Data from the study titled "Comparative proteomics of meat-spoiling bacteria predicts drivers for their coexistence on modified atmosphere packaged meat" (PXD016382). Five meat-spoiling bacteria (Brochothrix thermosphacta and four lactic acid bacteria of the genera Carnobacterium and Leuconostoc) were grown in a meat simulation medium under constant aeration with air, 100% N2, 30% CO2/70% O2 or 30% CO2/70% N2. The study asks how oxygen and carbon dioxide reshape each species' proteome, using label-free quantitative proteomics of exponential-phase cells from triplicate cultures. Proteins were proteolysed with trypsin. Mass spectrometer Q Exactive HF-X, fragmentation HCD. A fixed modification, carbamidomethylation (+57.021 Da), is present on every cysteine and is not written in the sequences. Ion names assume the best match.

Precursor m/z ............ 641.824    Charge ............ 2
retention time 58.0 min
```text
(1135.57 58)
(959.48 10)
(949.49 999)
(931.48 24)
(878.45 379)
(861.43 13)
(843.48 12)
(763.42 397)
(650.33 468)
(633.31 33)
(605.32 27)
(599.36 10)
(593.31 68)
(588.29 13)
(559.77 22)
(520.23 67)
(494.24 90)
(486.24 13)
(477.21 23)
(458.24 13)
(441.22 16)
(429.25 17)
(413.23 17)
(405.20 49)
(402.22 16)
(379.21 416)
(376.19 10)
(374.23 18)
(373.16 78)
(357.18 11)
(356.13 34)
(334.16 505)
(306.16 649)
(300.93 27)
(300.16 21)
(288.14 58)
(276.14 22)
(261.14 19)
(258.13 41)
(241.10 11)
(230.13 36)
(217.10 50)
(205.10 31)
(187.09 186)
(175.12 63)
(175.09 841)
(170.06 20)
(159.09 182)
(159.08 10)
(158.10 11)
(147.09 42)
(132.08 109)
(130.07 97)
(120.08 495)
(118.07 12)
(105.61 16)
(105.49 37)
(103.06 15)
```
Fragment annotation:
120.08	Imm-F
158.10	y1-NH3
159.09	Imm-W
175.12	y1
205.10	int. GF
230.13	int. WA-CO
258.13	int. WA
300.16	int. ADL
306.16	a2
334.16	b2
357.18	int. ADLG
373.16	int. WAD
379.21	y3
405.20	b3
477.21	y4-NH3
486.24	int. WADL
494.24	y4
520.23	b4
559.77	y10-NH3^2+
593.31	y5
605.32	a5
633.31	b5
650.33	y6
763.42	y7
878.45	y8
931.48	y9-H2O
949.49	y9
1135.57	y10
Best candidate: FWADLGVDGFR (confidence 99%)
Chemical formula: C61H83N15O16 | Monoisotopic mass: 1281.6142 Da | Matched intensity: 75% | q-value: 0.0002 | Protein: Alpha,alpha-phosphotrehalase (treC, A0A1D2LT62) | Location: 187-197 | Neutral mass: 1281.633 Da